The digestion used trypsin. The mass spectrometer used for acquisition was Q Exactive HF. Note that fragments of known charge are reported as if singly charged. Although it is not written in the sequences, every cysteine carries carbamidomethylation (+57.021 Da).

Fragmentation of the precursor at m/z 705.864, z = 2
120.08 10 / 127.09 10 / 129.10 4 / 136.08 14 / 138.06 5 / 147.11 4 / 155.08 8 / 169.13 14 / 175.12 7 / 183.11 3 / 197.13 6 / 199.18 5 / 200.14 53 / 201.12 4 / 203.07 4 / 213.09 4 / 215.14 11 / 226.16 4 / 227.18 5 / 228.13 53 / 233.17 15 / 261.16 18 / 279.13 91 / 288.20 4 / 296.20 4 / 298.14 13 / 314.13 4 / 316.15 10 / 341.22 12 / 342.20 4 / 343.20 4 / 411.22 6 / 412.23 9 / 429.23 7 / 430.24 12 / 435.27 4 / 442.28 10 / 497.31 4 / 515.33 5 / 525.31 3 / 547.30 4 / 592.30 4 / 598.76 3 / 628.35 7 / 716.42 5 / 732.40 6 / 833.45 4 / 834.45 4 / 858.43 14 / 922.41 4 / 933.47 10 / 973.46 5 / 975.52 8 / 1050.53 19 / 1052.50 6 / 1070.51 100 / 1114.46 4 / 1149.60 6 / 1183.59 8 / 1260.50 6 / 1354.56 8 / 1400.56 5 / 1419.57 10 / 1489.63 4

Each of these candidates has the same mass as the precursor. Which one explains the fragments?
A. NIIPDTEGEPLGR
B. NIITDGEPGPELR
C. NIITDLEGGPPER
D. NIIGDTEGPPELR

Selected: A, NIIPDTEGEPLGR. The b and y ions that match come to 10 for A, 7 for B, 6 for C and 7 for D.

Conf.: 99%
Fragment assignments: y(10) 1070.51, a(2) 200.14, b(2) 228.13, y(8) 858.43, b(3) 341.22, y(4) 442.28, y(11) 1183.59, y(1) 175.12, y(6) 628.35, y(10)-H2O 1052.50, y(9) 973.46, y(11)(2+) 592.30, int. PDT 314.13